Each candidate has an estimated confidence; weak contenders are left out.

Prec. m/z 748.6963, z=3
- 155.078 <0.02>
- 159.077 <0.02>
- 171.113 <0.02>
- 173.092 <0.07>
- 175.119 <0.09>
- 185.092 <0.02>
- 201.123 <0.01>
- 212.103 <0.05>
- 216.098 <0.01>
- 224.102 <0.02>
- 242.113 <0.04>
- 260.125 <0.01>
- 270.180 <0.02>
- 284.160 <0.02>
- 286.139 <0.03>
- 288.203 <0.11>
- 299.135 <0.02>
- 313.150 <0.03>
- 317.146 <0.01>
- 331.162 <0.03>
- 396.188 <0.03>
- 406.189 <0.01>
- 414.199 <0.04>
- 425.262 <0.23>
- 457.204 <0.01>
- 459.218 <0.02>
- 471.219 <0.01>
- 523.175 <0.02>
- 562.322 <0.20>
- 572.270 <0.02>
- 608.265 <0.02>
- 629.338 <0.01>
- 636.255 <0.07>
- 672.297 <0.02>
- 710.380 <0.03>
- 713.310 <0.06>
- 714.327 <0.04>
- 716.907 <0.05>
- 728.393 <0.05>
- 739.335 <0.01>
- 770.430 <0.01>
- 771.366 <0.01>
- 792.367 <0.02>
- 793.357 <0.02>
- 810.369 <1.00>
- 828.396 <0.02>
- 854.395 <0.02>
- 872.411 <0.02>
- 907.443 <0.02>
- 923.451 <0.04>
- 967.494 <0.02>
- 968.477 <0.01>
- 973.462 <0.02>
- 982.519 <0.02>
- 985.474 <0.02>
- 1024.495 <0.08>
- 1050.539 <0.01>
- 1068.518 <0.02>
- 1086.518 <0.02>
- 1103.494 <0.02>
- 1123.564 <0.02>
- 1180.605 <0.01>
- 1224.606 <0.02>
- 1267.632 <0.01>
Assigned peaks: y(1) +R 175.12; y(2) +I 288.20; y(3) +H 425.26; y(4) +H 562.32; y(5) +C(+47.98) 713.31; y(6) +P 810.37; y(7) +I 923.45; y(8) +T 1024.50; y(9) +V 1123.56; y(10) +T 1224.61; b(2) +AT 173.09; b(4) +GT 331.16; b(3)-H2O 212.10; b(4)-H2O 313.15; b(5)-H2O 414.20; b(6)-H2O 471.22; b(7)-H2O 572.27; b(13)-H2O 1103.49; internal-TG 159.08; internal-TV 201.12; internal-SQ 216.10; internal-TGT-H2O 242.11; internal-TGT 260.13; internal-SQT-H2O 299.14; internal-SQT 317.15; internal-PC(+47.98)HH 523.18; internal-PC(+47.98)HHI 636.26
Match: ATGTTGTGSASQTVTIPC(+47.98)HHIR (prob. 90%)
Formula: C90H150N30O35S | Theoretical neutral mass: 2243.0601 Da | Explained intensity: 76% | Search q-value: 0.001 | Precursor neutral mass: 2243.067 Da

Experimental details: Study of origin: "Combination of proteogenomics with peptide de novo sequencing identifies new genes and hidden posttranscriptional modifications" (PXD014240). The sample is from Sordaria macrospora. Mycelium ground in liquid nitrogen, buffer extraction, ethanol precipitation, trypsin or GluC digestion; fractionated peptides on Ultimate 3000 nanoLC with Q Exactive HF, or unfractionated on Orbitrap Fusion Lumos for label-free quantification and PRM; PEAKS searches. Proteins were proteolysed with trypsin.